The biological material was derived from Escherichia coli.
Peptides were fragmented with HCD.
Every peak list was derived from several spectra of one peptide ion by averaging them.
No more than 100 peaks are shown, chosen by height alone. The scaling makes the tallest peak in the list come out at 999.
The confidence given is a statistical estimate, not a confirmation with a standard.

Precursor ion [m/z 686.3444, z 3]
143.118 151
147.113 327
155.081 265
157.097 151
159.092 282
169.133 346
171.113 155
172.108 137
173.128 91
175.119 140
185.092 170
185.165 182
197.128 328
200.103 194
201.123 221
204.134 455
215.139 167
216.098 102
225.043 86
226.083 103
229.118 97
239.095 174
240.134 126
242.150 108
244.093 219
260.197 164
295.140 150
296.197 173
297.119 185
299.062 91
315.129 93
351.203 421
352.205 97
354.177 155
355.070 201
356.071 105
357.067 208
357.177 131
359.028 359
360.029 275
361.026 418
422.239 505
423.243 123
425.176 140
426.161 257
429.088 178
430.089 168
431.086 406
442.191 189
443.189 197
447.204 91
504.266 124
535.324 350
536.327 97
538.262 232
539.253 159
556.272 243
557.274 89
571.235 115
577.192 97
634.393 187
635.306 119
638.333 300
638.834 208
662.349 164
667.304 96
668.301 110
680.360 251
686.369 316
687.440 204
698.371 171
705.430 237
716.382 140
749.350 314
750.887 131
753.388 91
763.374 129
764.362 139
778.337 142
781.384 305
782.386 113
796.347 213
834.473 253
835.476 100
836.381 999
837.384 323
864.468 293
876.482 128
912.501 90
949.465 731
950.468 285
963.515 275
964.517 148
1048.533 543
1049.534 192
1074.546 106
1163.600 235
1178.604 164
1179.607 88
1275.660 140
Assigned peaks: y4 = 422.24, y2 = 204.13, y3 = 351.20, y5 = 535.32, y1 = 147.11, y12^2+ = 638.33, y9 = 963.52, b4-18 = 426.16, y8 = 834.47, y7 = 705.43, PGAPSQ internal = 538.26, y12^2+ isotope = 638.83, b2 = 200.10, PSQE internal = 442.19, y6 = 634.39, b3-18 = 297.12, y11 = 1178.60, y9 isotope = 964.52, y12 = 1275.66, b8-18 = 764.36, a2 = 172.11, y15^2+ = 750.89, y4 isotope = 423.24, PSQEE internal = 571.24, y10-17 = 1074.55, y8 isotope = 835.48, y3 isotope = 352.21, y5 isotope = 536.33, b3 = 315.13, y11 isotope = 1179.61
Best hit: QAN(+0.98)ELPGAPSQEEAVIAFGK, probable, 90%; or QANELPGAPSQ(+0.98)EEAVIAFGK, unlikely, 5%
The peaks do not settle the modification site.
Modified residues: deamidation on N3 | Monoisotopic mass: 2056.0113 Da | Intensity explained: 30% | Bond coverage: 14 of 19 | Source protein: DNA-binding dual transcriptional regulator OmpR (ompR, P0AA16) | Protein's organism: Escherichia coli | Order not shown by the fragments: Q1-A2, E4-L5, P6-A8, S10-Q11